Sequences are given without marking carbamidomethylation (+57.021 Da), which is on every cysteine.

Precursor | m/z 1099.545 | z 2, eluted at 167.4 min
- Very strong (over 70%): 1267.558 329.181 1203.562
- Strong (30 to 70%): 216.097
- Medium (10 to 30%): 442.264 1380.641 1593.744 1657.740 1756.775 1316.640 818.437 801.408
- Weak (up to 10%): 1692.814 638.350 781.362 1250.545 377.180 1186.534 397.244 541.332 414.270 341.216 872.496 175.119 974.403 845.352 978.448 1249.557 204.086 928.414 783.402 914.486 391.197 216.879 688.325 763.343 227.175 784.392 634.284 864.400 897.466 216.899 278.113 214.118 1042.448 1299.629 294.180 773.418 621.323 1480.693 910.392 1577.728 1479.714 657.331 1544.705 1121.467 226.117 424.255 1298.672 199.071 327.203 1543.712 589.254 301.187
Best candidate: TNLIVNYLPQNM(+15.99)TQEEFK [0.99]
Modified residues: oxidation on M12
Chemical formula: C97H152N24O32S
Calculated monoisotopic mass: 2197.0725 Da
Intensity explained: 81%
Bond coverage: 11 of 17
Order not shown by the fragments: T1-N2, P9-Q10, T13-E16, F17-K18
What each peak is: 199.07 -> b_2-NH3, 214.12 -> int VN, 216.10 -> b_2, 226.12 -> int PQ, 227.18 -> int LI, 278.11 -> int NY, 294.18 -> y_2, 301.19 -> a_3, 327.20 -> int IVN, 329.18 -> b_3, 341.22 -> int NLI, 377.18 -> int VNY, 391.20 -> int NYL, 414.27 -> a_4, 424.26 -> b_4-H2O, 442.26 -> b_4, 541.33 -> b_5, 634.28 -> y_10++, 638.35 -> b_6-NH3, 763.34 -> y_12-H2O++, 781.36 -> y_6, 801.41 -> b_7-NH3, 818.44 -> b_7, 910.39 -> y_7-H2O, 914.49 -> b_8-NH3, 928.41 -> y_7, 978.45 -> y_8-CH4SO, 1042.45 -> y_8, 1203.56 -> y_10-CH4SO, 1249.56 -> y_10-H2O, 1267.56 -> y_10, 1316.64 -> y_11-CH4SO, 1380.64 -> y_11, 1479.71 -> y_12-CH4SO, 1543.71 -> y_12, 1544.71 -> y_12 iso1, 1593.74 -> y_13-CH4SO, 1657.74 -> y_13, 1692.81 -> y_14-CH4SO

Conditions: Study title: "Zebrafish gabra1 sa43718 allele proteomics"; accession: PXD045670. Sample organism: Danio rerio. TCA precipitation, PreOmics iST tryptic digestion, C18 nanoLC (180 min gradient), Q Exactive Plus DDA top10 positive mode, label-free spectral counts. Conditions of this sample: material: whole brain homogenate. Protease used: trypsin.